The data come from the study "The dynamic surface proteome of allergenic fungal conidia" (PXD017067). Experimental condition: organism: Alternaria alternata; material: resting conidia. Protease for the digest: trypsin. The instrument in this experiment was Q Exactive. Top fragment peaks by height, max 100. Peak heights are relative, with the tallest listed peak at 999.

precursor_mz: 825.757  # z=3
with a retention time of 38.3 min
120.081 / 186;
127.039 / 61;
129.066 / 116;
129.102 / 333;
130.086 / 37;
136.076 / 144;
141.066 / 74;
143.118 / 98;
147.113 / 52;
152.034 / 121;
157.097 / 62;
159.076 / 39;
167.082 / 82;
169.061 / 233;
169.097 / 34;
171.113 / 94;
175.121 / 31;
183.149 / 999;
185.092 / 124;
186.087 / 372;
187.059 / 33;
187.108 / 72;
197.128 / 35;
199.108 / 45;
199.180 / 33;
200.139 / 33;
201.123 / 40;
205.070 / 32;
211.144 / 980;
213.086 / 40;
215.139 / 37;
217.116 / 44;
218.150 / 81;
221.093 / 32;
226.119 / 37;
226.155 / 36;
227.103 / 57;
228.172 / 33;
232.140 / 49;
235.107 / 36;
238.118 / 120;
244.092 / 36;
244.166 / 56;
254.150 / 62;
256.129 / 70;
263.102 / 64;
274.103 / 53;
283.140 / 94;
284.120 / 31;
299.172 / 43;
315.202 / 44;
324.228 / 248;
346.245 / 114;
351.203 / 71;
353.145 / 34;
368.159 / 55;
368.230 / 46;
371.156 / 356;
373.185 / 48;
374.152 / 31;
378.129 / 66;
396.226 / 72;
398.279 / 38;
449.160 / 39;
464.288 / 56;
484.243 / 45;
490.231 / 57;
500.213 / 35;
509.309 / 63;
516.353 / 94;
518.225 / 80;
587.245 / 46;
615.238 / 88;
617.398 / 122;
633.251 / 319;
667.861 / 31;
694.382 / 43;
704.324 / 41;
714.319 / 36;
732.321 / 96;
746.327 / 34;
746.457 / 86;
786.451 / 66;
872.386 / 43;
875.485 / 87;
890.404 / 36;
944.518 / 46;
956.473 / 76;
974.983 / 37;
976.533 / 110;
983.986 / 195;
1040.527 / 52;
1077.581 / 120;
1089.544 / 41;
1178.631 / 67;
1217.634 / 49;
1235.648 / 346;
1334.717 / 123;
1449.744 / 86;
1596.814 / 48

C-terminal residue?
That is lysine (K).

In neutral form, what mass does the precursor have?
Taking the proton mass 1.00728 off the m/z and then multiplying by 3 gives 2474.249 Da.

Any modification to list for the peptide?
Nope.

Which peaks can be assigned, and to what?
147.113 y1 +K; 218.150 y2 +A; 346.245 y3 +K; 516.353 y5 +GL; 617.398 y6 +T; 875.485 y8 +EE; 976.533 y9 +T; 1077.581 y10 +T; 1178.631 y11 +T; 1235.648 y12 +G; 1334.717 y13 +V; 667.861 y13++; 1449.744 y14 +D; 1596.814 y15 +F; 983.986 y19++; 1040.527 y20++ +L; 186.087 b2 +GQ; 283.140 b3 +P; 396.226 b4 +I; 509.309 b5 +L; 129.102 y1-H2O; 130.086 y1-NH3; 200.139 y2-H2O; 201.123 y2-NH3; 1217.634 y12-H2O; 974.983 y19-H2O++; 169.061 b2-NH3; 368.230 a4; 238.118 internal PSA-H2O; 256.129 internal PSA; 274.103 internal SAD; 324.228 internal PIL; 371.156 internal PSAD; 378.129 internal DFD; 518.225 internal PSADF; 633.251 internal PSADFD; 120.081 Imm-F

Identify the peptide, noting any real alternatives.
1. GQPILPSADFDVGTTTEETGLKAK 99%

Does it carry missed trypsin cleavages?
Cleavage did not occur after K22; the total is 1.

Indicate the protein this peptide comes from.
Fumarylacetoacetate hydrolase family protein-like protein (AA0117_g2011, A0A177E1N8, Alternaria alternata), residues 21 to 44.

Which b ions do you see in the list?
b2, b3, b4 and b5.